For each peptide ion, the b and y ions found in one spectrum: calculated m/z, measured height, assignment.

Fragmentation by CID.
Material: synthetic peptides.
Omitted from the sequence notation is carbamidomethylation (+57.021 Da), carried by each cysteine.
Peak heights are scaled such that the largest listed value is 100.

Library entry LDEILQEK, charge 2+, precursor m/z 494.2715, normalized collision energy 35
147.113 (2.00) <y1>
229.118 (47.00) <b2>
259.153 (1.00) <y4(2+)>
276.155 (12.00) <y2>
358.161 (36.01) <b3>
380.216 (3.00) <y6(2+)>
404.214 (33.01) <y3>
437.729 (3.00) <y7(2+)>
471.245 (37.01) <b4>
517.298 (87.99) <y4>
584.329 (15.00) <b5>
630.382 (46.00) <y5>
712.388 (7.00) <b6>
759.425 (100.00) <y6>
841.430 (6.00) <b7>
874.452 (22.00) <y7>

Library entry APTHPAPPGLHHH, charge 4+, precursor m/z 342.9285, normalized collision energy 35
156.077 (5.00) <y1>
169.097 (3.00) <b2>
215.601 (2.00) <y3(2+)>
252.632 (4.00) <b5(2+)>
265.473 (2.00) <y7(3+)>
272.143 (2.00) <y4(2+)>
288.150 (6.00) <b6(2+)>
300.654 (2.00) <y5(2+)>
321.503 (39.99) <y9(3+)>
336.677 (4.00) <b7(2+)>
359.526 (2.00) <b11(3+)>
367.190 (4.00) <y10(3+)>
385.203 (2.00) <b8(2+)>
397.706 (23.00) <y7(2+)>
400.872 (38.99) <y11(3+)>
405.212 (13.00) <b12(3+)>
407.204 (6.00) <b4>
413.714 (4.00) <b9(2+)>
430.195 (2.00) <y3>
433.225 (100.00) <y8(2+)>
481.751 (11.00) <y9(2+)>
504.257 (5.00) <b5>
538.785 (2.00) <b11(2+)>
550.281 (2.00) <y10(2+)>
575.294 (1.00) <b6>

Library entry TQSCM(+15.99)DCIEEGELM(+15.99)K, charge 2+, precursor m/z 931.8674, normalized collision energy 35
294.148 (5.00) <y2>
317.146 (2.00) <b3>
407.232 (17.00) <y3>
477.176 (1.00) <b4>
536.275 (6.00) <y4>
593.296 (37.99) <y5>
624.212 (2.00) <b5>
693.783 (5.00) <y11(2+)>
722.339 (37.01) <y6>
739.239 (10.00) <b6>
773.798 (11.00) <y12(2+)>
817.314 (100.00) <y13(2+)>
851.382 (56.01) <y7>
881.344 (5.00) <y14(2+)>
964.466 (16.00) <y8>
1012.353 (16.00) <b8>
1124.496 (26.00) <y9>
1141.396 (14.00) <b9>
1239.523 (20.00) <y10>
1270.438 (18.01) <b10>
1327.460 (2.00) <b11>
1386.559 (12.00) <y11>
1456.503 (13.00) <b12>
1546.589 (8.00) <y12>
1569.587 (11.00) <b13>
1633.621 (31.01) <y13>
1716.622 (5.00) <b14>

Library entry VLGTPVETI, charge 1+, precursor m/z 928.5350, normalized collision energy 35
362.192 (2.74) <y3>
371.229 (2.74) <b4>
468.282 (1.37) <b5>
558.313 (100.00) <y5>
567.350 (15.06) <b6>
659.361 (6.85) <y6>
696.393 (16.44) <b7>
716.383 (10.96) <y7>
797.440 (45.21) <b8>
829.467 (2.74) <y8>

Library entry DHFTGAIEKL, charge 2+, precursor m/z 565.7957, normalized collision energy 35
253.093 (79.98) <b2>
260.197 (25.00) <y2>
371.680 (15.00) <b7(2+)>
389.239 (15.00) <y3>
400.162 (47.51) <b3>
436.201 (2.50) <b8(2+)>
500.248 (39.99) <b9(2+)>
501.209 (42.50) <b4>
502.324 (12.50) <y4>
508.282 (57.52) <y9(2+)>
629.268 (25.00) <b6>
630.382 (32.50) <y6>
731.430 (60.01) <y7>
742.352 (50.00) <b7>
871.394 (92.48) <b8>
878.498 (100.00) <y8>
999.489 (10.00) <b9>

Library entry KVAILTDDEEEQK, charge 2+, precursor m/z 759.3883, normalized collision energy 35
228.171 (2.00) <b2>
275.171 (5.00) <y2>
299.208 (5.00) <b3>
371.229 (2.00) <b7(2+)>
404.214 (5.00) <y3>
412.292 (14.00) <b4>
446.680 (1.00) <y7(2+)>
497.204 (10.00) <y8(2+)>
525.376 (20.00) <b5>
533.257 (8.00) <y4>
553.746 (1.00) <y9(2+)>
610.288 (5.00) <y10(2+)>
626.424 (15.00) <b6>
645.807 (4.00) <y11(2+)>
662.299 (22.00) <y5>
686.336 (4.00) <b12(2+)>
695.341 (13.00) <y12(2+)>
741.451 (100.00) <b7>
777.326 (23.00) <y6>
856.477 (22.00) <b8>
892.353 (30.00) <y7>
985.520 (9.00) <b9>
993.401 (79.00) <y8>
1106.485 (87.01) <y9>
1114.563 (10.00) <b10>
1219.569 (20.00) <y10>
1243.605 (26.00) <b11>
1290.606 (56.98) <y11>
1371.664 (9.00) <b12>
1389.674 (20.00) <y12>

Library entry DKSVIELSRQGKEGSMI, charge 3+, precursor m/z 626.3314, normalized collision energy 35
244.129 (6.58) <b2>
331.161 (3.95) <b3>
430.230 (3.95) <b4>
503.261 (2.63) <y9(2+)>
514.790 (3.95) <b9(2+)>
543.314 (3.95) <b5>
546.777 (5.26) <y10(2+)>
578.820 (2.63) <b10(2+)>
603.319 (15.78) <y11(2+)>
667.840 (11.84) <y12(2+)>
671.378 (2.63) <b12(2+)>
672.356 (2.63) <b6>
721.355 (2.63) <y7>
724.382 (53.96) <y13(2+)>
735.899 (2.63) <b13(2+)>
764.410 (3.95) <b14(2+)>
773.917 (59.23) <y14(2+)>
785.440 (3.95) <b7>
807.926 (2.63) <b15(2+)>
817.433 (100.00) <y15(2+)>
849.413 (1.32) <y8>
873.446 (14.48) <b16(2+)>

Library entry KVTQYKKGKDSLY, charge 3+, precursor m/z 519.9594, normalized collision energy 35
165.113 (8.33) <b3(2+)>
182.081 (25.00) <y1>
228.171 (1.19) <b2>
295.165 (4.76) <y2>
310.674 (2.38) <b5(2+)>
313.163 (1.19) <y5(2+)>
329.218 (1.19) <b3>
374.721 (3.57) <b6(2+)>
382.197 (1.19) <y3>
405.721 (19.04) <y7(2+)>
438.769 (13.10) <b7(2+)>
457.277 (2.38) <b4>
467.279 (4.76) <b8(2+)>
469.769 (4.76) <y8(2+)>
497.224 (9.52) <y4>
531.327 (3.57) <b9(2+)>
551.301 (3.57) <y9(2+)>
588.840 (9.52) <b10(2+)>
615.330 (10.71) <y10(2+)>
620.340 (5.95) <b5>
625.319 (39.28) <y5>
632.356 (19.04) <b11(2+)>
665.854 (83.35) <y11(2+)>
682.341 (21.42) <y6>
688.898 (61.91) <b12(2+)>
715.388 (100.00) <y12(2+)>
748.435 (11.90) <b6>
810.436 (19.04) <y7>
876.530 (1.19) <b7>
938.531 (1.19) <y8>
1101.594 (2.38) <y9>

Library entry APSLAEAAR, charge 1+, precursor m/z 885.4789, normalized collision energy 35
317.193 (39.99) <y3>
369.213 (11.00) <b4>
440.250 (5.00) <b5>
446.236 (3.00) <y4>
517.273 (6.00) <y5>
569.293 (33.01) <b6>
630.357 (17.00) <y6>
640.330 (34.01) <b7>
711.367 (28.00) <b8>
717.389 (100.00) <y7>
814.442 (10.00) <y8>

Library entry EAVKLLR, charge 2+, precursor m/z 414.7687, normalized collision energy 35
175.119 (27.00) <y1>
201.087 (30.00) <b2>
265.195 (31.01) <y4(2+)>
271.171 (2.00) <b5(2+)>
288.203 (60.01) <y2>
300.155 (8.00) <b3>
314.729 (54.98) <y5(2+)>
350.247 (70.02) <y6(2+)>
401.287 (100.00) <y3>
428.250 (2.00) <b4>
529.382 (83.98) <y4>
541.334 (4.00) <b5>
628.450 (36.01) <y5>
654.419 (7.00) <b6>

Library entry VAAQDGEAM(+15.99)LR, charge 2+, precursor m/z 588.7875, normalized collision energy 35
171.113 (3.00) <b2>
175.119 (7.00) <y1>
242.150 (5.00) <b3>
288.203 (8.00) <y2>
346.673 (1.00) <y6(2+)>
370.208 (9.00) <b4>
404.187 (2.00) <y7(2+)>
435.238 (12.00) <y3>
468.216 (16.00) <y8(2+)>
485.235 (18.01) <b5>
503.735 (100.00) <y9(2+)>
506.276 (27.00) <y4>
539.253 (11.00) <y10(2+)>
542.257 (4.00) <b6>
635.318 (8.00) <y5>
671.299 (6.00) <b7>
692.340 (36.01) <y6>
742.337 (3.00) <b8>
807.367 (40.99) <y7>
889.372 (2.00) <b9>
935.425 (12.00) <y8>
1002.456 (5.00) <b10>
1006.462 (10.00) <y9>
1077.499 (1.00) <y10>

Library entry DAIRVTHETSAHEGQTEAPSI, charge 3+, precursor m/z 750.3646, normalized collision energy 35
316.187 (10.00) <y3>
387.224 (2.00) <y4>
816.890 (2.00) <b15(2+)>
867.414 (2.00) <b16(2+)>
922.474 (1.00) <b8>
931.935 (9.00) <b17(2+)>
967.454 (100.00) <b18(2+)>
1059.496 (1.00) <b20(2+)>